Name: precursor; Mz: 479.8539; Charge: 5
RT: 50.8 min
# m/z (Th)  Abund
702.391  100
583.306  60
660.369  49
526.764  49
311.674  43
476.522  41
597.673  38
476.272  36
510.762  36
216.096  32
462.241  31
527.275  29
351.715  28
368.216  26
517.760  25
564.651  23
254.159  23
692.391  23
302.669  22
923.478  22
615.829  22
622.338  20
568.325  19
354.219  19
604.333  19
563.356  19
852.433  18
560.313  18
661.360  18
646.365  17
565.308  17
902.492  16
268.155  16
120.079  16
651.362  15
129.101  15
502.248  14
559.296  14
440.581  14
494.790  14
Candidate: TNLKKC(+57.02)STSPLLEAC(+57.02)EFLRK
Reliability: 0.90
PTMs: carbamidomethylation on C6 and carbamidomethylation on C15
Monoisotopic mass: 2394.2399 Da
Intensity explained: 33%
Backbone bonds with an ion: 7 of 19
Precursor neutral mass: 2394.233 Da
Stretches of unproven order: T1-N2, L3-S9, C15-K20
Labelled peaks: y6 852.433; y7 923.478; y7^2+ 462.241; y8^2+ 526.764; y9^2+ 583.306; b2 216.096; b9^2+ 510.762; b10^2+ 559.296; b11^2+ 615.829; y1-H2O 129.101; y8-H2O^2+ 517.760; b9-NH3^2+ 502.248; imm(F) 120.079

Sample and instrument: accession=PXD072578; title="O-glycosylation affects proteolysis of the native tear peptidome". Sample species: Homo sapiens. Conditions of this sample: material: tear fluid; extract: endogenous peptides (10 kDa filtrate). There was no protease digestion in this experiment. Data were collected with HCD fragmentation on Orbitrap Eclipse.